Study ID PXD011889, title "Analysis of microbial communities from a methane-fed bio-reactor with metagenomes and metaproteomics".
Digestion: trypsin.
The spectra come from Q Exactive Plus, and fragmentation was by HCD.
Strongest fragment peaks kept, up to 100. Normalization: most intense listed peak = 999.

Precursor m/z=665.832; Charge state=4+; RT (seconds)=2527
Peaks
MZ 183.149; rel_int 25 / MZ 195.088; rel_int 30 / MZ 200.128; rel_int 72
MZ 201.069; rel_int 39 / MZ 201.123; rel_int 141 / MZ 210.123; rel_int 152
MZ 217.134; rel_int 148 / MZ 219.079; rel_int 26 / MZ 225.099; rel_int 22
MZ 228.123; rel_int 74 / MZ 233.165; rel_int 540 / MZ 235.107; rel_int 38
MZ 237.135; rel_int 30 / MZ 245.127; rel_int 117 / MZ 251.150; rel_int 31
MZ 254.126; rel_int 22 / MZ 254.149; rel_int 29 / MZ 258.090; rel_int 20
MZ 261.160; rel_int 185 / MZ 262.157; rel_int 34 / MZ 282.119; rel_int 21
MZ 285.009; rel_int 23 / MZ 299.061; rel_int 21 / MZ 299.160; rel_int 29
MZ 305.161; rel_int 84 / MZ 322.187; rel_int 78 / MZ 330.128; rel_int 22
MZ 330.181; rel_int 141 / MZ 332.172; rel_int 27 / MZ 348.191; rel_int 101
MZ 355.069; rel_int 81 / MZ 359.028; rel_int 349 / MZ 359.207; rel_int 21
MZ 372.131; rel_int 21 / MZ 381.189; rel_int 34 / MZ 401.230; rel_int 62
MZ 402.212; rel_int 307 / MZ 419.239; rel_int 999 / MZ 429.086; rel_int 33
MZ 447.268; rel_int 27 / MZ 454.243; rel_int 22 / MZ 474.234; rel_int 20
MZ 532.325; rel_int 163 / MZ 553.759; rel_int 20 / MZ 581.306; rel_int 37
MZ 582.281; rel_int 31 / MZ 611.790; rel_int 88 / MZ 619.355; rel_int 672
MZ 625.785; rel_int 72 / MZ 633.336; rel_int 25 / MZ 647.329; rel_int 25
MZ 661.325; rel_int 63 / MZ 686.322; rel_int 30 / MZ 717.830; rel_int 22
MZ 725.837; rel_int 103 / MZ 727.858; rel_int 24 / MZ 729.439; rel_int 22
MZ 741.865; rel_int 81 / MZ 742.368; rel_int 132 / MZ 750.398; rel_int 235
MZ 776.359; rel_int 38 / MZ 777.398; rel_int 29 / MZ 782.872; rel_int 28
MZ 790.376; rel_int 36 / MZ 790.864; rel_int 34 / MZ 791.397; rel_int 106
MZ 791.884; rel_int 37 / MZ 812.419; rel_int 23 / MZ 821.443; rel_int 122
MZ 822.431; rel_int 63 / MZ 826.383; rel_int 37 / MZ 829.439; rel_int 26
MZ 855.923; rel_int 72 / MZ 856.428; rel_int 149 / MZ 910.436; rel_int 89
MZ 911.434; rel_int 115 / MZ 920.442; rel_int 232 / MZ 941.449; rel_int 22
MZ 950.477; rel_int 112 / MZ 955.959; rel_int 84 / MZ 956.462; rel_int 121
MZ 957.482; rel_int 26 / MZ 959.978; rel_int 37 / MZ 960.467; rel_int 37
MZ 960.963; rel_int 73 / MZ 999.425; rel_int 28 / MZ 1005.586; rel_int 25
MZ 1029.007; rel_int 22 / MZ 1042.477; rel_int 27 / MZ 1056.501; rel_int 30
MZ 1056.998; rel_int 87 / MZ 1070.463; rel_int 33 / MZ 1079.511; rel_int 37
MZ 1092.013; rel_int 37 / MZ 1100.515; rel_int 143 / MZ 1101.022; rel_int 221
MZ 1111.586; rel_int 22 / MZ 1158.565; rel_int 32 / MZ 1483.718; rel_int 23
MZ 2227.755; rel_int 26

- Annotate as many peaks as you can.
  195.088 -> internal GH, 201.069 -> internal MS-H2O, 201.123 -> internal SI, 210.123 -> y3++, 217.134 -> internal PF-CO, 219.079 -> internal MS, 233.165 -> a2, 235.107 -> internal FS, 237.135 -> internal HV, 245.127 -> internal PF, 258.090 -> internal PC(+57.02), 261.160 -> b2, 282.119 -> internal SGH, 305.161 -> y2-NH3, 322.187 -> y2, 330.128 -> internal EEA, 330.181 -> b3-H2O, 348.191 -> b3, 372.131 -> internal PC(+57.02)N, 381.189 -> internal SGHV, 401.230 -> y3-H2O, 402.212 -> y3-NH3, 419.239 -> y3, 532.325 -> y4, 619.355 -> y5, 661.325 -> parent-H2O++++, 717.830 -> y12-H2O++, 741.865 -> b13++, 742.368 -> b13++ isotope, 750.398 -> y6, 791.397 -> b14++, 821.443 -> y7, 855.923 -> b15++, 910.436 -> y15++, 911.434 -> b16-H2O++, 920.442 -> b16++, 950.477 -> y8, 955.959 -> b17++, 956.462 -> b17++ isotope, 959.978 -> y16++, 1056.998 -> y18++, 1079.511 -> y9, 1092.013 -> y19-NH3++, 1100.515 -> y19++, 1101.022 -> y19++ isotope, 1111.586 -> b10

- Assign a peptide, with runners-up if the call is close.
  LFSISGHVNRPC(+57.02)NVEEAMSIPFR, probability 99%

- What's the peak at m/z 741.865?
  The identity of the m/z 741.865 peak is b13++: the first 13 residues (LFSISGHVNRPCN), charge 2+.

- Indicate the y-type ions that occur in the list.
  y2, y3, y4, y5, y6, y7, y8, y9, y15, y16, y18 and y19.